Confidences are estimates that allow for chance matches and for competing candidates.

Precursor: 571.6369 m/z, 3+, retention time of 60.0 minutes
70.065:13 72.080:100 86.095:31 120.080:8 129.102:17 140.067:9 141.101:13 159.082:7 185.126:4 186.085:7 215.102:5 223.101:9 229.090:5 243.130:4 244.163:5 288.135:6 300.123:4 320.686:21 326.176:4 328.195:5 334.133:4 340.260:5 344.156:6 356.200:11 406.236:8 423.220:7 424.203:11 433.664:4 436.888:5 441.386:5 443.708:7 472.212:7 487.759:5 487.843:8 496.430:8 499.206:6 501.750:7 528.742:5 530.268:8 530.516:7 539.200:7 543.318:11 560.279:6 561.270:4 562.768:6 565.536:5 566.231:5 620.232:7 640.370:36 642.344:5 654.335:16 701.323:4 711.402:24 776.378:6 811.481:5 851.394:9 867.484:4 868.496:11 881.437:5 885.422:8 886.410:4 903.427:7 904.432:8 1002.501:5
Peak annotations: 543.318 [y5], 640.370 [y6 +P], 320.686 [y6²⁺], 711.402 [y7 +A], 356.200 [y7²⁺], 867.484 [y9 +GV], 560.279 [b5], 903.427 [b10], 1002.501 [b11 +V], 129.102 [y1-H2O], 472.212 [b4-NH3], 701.323 [b7-NH3], 885.422 [b10-H2O], 886.410 [b10-NH3], 186.085 [internal NA], 229.090 [internal NN], 344.156 [internal NASA], 423.220 [internal PPLD], 70.065 [imm. P], 72.080 [imm. V], 86.095 [imm. L/I], 120.080 [imm. F]
Proposed peptides:
1. LFNNASAGAGVAPPLDAK | probable, 90%
Formula: C76H121N21O24
Precursor mass error: -0.3 ppm
Explained intensity: 55%
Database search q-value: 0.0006
Protein: Far upstream element-binding protein 2 (L484_019523, W9R3G4)
Neutral mass: 1711.889 Da

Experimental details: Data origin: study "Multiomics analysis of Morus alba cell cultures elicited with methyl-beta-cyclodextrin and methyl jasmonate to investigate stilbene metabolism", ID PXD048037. This sample is of Morus alba origin. Conditions of this sample: material: suspension culture cells; extract: total protein, phenol extraction, tryptic digest. Protease: trypsin. The instrument in this experiment was 6550 iFunnel Q-TOF LC/MS; ions were fragmented by CID.